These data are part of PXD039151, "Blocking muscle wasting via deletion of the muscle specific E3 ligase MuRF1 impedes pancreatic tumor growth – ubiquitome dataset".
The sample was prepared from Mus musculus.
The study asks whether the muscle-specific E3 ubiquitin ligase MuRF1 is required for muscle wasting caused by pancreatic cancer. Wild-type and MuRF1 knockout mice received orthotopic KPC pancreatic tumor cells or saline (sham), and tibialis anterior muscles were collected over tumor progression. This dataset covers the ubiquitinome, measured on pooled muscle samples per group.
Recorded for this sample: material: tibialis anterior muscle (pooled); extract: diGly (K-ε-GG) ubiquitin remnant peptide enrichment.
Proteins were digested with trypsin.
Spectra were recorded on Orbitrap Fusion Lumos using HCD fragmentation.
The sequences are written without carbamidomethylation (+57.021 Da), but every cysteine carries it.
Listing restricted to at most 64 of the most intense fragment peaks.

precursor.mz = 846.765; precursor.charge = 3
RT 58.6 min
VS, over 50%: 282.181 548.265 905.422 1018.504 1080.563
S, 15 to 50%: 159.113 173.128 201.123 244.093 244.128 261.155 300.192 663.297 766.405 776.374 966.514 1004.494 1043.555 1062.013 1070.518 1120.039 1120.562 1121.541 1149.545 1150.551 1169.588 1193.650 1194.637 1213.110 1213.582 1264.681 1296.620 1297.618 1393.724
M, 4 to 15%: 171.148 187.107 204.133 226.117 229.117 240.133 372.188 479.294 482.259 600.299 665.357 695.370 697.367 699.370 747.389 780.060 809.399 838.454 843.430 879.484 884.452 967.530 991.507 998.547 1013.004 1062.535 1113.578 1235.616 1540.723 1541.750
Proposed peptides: no peptide assigned